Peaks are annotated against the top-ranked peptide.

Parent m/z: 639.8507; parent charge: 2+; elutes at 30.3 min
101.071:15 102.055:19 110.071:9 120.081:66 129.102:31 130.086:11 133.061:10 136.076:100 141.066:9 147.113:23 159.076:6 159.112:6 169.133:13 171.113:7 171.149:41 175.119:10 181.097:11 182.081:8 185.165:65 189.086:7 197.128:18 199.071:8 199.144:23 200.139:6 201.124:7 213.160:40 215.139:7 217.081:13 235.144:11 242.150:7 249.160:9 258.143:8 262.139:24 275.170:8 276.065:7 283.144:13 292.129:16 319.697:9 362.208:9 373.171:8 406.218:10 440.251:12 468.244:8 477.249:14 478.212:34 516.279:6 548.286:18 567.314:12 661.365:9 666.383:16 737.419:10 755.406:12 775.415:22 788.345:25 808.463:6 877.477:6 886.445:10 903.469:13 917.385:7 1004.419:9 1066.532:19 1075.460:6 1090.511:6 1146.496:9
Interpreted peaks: y1 +K 147.113 | y2 +Q 275.170 | y4 +AM 477.249 | y5 +A 548.286 | y6 +L 661.365 | y7 +N 775.415 | y8 +Q 903.469 | y9 +Y 1066.532 | b2 +VL 213.160 | y1-H2O 129.102 | y1-NH3 130.086 | y2-NH3 258.143 | y8-NH3 886.445 | a2 185.165 | imm. Q 101.071 | imm. Y 136.076
Likeliest peptide: VLYQNLAAMQK
Conf.: 99%
Runners-up: none close
Precursor error: +5.2 ppm | Backbone bonds with an ion: 8 of 10

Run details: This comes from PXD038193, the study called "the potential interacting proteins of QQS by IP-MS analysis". Derived from Arabidopsis thaliana. Anthers at flower stages 12-15 were collected; proteins were immunoprecipitated via the FLAG or GFP tag and analysed by LC-MS/MS on an LTQ instrument. Sample details: material: anthers; time: flower stage 12-15; genotype: wild type; extract: anti-FLAG immunoprecipitation. The proteins had been digested by trypsin. Instrument = LTQ; fragmentation = HCD.